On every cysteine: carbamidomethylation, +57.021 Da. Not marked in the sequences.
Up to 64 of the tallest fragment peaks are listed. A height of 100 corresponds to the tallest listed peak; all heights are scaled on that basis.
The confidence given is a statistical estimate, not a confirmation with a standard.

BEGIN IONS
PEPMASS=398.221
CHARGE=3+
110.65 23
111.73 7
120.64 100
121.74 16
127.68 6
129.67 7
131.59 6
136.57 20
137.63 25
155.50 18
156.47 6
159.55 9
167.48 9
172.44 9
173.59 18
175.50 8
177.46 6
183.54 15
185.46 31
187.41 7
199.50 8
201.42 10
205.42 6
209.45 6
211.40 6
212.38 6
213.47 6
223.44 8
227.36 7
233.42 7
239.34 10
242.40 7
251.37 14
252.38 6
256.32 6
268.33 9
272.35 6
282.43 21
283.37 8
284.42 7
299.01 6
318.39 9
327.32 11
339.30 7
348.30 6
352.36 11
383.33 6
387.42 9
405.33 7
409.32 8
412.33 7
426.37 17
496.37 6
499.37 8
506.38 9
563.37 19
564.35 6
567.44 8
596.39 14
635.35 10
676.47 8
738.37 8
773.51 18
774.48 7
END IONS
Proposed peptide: FGNTPLHVAAR(+10), 0.99
Modified residues: a heavy SILAC label on R11
Elemental formula: C47[13C]6H83N13[15N]4O14
Theoretical neutral mass: 1191.6388 Da
Explained intensity: 18%
Bond coverage: 6 of 10
Stretches of unproven order: F1-T4, A10-R11
Ion assignments: [(256.32, "y2"), (282.43, "y5^2"), (327.32, "y3"), (387.42, "y7^2"), (409.32, "y4-NH3"), (426.37, "y4"), (563.37, "y5"), (564.35, "y5 13C"), (676.47, "y6"), (773.51, "y7"), (774.48, "y7 13C")]

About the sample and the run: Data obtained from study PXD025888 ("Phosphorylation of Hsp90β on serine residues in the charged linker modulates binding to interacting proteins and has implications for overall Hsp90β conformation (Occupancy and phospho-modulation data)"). Taxon: Homo sapiens. The measurements were made on Orbitrap Fusion. Fragments were measured at unit resolution, so match them within 0.5 m/z.